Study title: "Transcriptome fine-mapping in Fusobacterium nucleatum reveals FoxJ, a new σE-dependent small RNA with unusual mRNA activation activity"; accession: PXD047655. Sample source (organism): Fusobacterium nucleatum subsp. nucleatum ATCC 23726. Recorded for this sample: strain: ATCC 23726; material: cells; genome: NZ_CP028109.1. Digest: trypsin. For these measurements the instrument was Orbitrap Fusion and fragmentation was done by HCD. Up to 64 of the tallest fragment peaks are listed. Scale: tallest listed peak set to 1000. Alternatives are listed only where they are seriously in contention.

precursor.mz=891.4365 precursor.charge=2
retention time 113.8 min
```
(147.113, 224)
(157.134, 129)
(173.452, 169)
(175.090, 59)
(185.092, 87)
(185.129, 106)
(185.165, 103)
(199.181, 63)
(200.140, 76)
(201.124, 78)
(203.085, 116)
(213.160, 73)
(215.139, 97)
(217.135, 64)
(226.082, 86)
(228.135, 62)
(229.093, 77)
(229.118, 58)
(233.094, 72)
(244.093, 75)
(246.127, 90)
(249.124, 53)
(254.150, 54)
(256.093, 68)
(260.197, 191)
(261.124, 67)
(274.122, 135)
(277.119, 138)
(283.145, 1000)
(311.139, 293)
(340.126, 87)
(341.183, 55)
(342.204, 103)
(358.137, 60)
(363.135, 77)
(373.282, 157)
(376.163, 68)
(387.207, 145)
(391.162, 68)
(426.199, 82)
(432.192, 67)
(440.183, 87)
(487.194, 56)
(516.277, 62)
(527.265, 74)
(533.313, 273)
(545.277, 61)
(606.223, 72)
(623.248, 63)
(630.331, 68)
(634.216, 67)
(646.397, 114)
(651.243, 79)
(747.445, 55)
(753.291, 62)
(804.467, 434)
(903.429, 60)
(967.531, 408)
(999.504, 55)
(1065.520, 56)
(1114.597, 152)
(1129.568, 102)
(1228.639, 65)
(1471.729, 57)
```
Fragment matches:
147.113: y1 +K
260.197: y2 +L
373.282: y3 +L
533.313: y4 +C(cam)
646.397: y5 +L
747.445: y6 +T
804.467: y7 +G
967.531: y8 +Y
1114.597: y9 +F
1228.639: y10 +N
1471.729: y12 +EN
311.139: b2 +YF
440.183: b3 +E
651.243: b5-NH3
283.145: a2
215.139: int(TL)
226.082: int(EN-H2O)
229.093: int(NN)
244.093: int(EN)
246.127: int(LC(cam)-CO)
249.124: int(FE-CO)
274.122: int(LC(cam))
277.119: int(FE)
340.126: int(ENN-H2O)
358.137: int(ENN)
376.163: int(NNF)
387.207: int(LC(cam)L)
391.162: int(FEN)
432.192: int(GTLC(cam))
Peptide call: YFENNFYGTLC(cam)LLK
ID confidence: 99%
Alternative assignments: none
Precursor error: +5.1 ppm
Matched intensity: 64%
Bond coverage: 12 of 13
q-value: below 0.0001
Precursor neutral mass: 1780.858 Da